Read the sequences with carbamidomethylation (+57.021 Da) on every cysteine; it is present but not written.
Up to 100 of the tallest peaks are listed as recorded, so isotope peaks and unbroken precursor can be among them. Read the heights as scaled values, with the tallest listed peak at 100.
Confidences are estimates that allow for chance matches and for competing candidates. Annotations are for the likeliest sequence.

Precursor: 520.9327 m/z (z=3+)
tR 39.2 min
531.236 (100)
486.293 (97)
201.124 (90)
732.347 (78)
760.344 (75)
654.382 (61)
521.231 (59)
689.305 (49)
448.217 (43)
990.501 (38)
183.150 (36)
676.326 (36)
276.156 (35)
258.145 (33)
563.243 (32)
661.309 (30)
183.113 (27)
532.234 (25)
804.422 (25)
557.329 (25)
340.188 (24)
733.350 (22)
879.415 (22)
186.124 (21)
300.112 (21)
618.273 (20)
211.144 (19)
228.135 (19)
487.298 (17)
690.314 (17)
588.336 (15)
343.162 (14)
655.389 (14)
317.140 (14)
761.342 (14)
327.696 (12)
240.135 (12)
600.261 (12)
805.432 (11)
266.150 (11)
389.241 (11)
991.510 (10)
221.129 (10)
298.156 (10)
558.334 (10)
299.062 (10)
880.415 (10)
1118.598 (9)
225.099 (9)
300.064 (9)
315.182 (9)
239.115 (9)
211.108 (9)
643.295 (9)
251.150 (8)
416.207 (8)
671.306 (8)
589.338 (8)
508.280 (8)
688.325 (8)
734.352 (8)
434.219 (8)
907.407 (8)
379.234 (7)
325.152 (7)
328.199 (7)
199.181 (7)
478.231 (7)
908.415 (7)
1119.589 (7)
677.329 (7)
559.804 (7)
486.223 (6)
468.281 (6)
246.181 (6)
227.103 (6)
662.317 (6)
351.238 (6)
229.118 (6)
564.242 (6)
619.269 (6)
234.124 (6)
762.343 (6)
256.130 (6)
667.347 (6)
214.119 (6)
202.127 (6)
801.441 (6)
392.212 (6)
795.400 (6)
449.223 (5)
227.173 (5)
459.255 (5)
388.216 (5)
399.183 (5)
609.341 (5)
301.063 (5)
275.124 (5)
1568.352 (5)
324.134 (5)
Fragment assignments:
y2-H2O+	258.15
int PAP	266.15
y2+	276.16
b2-NH3+	300.11
b2+	317.14
y6++	327.70
y6++ isotope	328.20
int PIE	340.19
int PAPI	379.23
a3+	388.22
y3+	389.24
b3-NH3+	399.18
b3+	416.21
y4-H2O+	468.28
y4+	486.29
y4+ isotope	487.30
int PAPIE	508.28
b4+	531.24
b4+ isotope	532.23
y5+	557.33
y5+ isotope	558.33
b5-H2O+	600.26
b5+	618.27
y6+	654.38
y6+ isotope	655.39
a6+	661.31
a6+ isotope	662.32
b6+	689.31
b6+ isotope	690.31
a7+	732.35
a7+ isotope	733.35
a7+ 2nd isotope	734.35
b7+	760.34
b7+ isotope	761.34
b7+ 2nd isotope	762.34
y7+	801.44
a8+	879.42
a8+ isotope	880.42
b8+	907.41
b8+ isotope	908.42
Likeliest peptide: CRVN[Deamidated]SAAFPAPIEK, probability 0.99
Modified residues: deamidation on N4 | Explained intensity: 54% | Observed mass: 1559.776 Da | Order taken from the database: C1-R2, E13-K14

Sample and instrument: Proteins were cut into peptides with trypsin. The instrument in this experiment was Q Exactive; ions were fragmented by HCD.